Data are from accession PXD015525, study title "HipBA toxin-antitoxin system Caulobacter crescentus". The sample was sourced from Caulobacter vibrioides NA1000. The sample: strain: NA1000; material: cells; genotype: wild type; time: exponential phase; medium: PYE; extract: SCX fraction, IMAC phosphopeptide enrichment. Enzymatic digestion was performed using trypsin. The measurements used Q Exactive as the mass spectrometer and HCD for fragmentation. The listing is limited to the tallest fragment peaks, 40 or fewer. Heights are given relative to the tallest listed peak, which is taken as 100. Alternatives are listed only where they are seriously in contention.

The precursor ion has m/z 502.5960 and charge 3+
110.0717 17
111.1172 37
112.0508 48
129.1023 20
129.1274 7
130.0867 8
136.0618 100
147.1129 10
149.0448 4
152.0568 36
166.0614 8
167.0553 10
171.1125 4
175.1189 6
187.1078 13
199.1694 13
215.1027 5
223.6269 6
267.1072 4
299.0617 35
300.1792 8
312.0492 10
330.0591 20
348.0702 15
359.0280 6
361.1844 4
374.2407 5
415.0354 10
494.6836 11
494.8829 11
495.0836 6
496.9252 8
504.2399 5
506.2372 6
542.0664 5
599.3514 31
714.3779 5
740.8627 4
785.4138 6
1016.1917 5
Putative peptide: (+27.99)-HTKPTQADPQGGIK, 75%
Assigned peaks: 147.1129 = y(1) | 374.2407 = y(4) | 599.3514 = y(6) | 300.1792 = y(6)^2 | 714.3779 = y(7) | 785.4138 = y(8) | 166.0614 = b(1) | 267.1072 = b(2) | 361.1844 = b(6)^2 | 129.1023 = y(1)-18 | 130.0867 = y(1)-17 | 496.9252 = precursor-17^3 | 110.0717 = Imm-H